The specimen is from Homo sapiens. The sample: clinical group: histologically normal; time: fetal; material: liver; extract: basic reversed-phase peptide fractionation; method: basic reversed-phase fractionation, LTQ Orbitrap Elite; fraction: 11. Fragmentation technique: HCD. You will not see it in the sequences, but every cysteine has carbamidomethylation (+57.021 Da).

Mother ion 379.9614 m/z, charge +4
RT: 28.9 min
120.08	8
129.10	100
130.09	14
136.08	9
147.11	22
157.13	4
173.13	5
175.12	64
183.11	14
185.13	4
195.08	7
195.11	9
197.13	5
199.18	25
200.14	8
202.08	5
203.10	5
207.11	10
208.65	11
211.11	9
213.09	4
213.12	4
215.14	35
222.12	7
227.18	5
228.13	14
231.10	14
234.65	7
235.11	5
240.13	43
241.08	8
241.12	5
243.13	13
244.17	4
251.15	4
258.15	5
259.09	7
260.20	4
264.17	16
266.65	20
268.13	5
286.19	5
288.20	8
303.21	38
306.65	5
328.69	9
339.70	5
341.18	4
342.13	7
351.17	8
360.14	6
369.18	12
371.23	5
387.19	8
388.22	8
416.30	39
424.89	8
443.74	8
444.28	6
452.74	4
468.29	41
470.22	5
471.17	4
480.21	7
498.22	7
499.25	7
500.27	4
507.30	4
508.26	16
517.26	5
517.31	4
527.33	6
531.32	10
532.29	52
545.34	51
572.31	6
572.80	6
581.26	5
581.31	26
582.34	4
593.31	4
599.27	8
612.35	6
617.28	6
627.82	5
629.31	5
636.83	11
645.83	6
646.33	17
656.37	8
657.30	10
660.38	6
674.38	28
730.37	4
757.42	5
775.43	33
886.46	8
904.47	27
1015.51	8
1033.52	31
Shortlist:
  ILEKEETEELKR | 0.99
PTMs: none; Monoisotopic mass: 1515.8144 Da; Precursor mass error: +1.4 ppm; Intensity explained: 55%; Bonds covered: 10 of 11; Observed mass: 1515.816 Da; Residues the ladder does not order: none
Labelled peaks:
175.12	y1
303.21	y2
416.30	y3
208.65	y3(2+)
545.34	y4
674.38	y5
775.43	y6
388.22	y6(2+)
904.47	y7
452.74	y7(2+)
1033.52	y8
517.26	y8(2+)
581.31	y9(2+)
645.83	y10(2+)
227.18	b2
286.19	y2-NH3
200.14	y3-NH3(2+)
527.33	y4-H2O
264.17	y4-H2O(2+)
656.37	y5-H2O
328.69	y5-H2O(2+)
757.42	y6-H2O
886.46	y7-H2O
443.74	y7-H2O(2+)
1015.51	y8-H2O
508.26	y8-H2O(2+)
572.31	y9-H2O(2+)
572.80	y9-NH3(2+)
636.83	y10-H2O(2+)
199.18	a2
203.10	internal ET-CO
213.09	internal ET-H2O
215.14	internal LE-CO
231.10	internal ET
240.13	internal EK-H2O
241.08	internal EE-H2O
243.13	internal LE
258.15	internal EK
259.09	internal EE
342.13	internal EET-H2O
360.14	internal EET
369.18	internal EKE-H2O
371.23	internal LEK
387.19	internal EKE
500.27	internal LEKE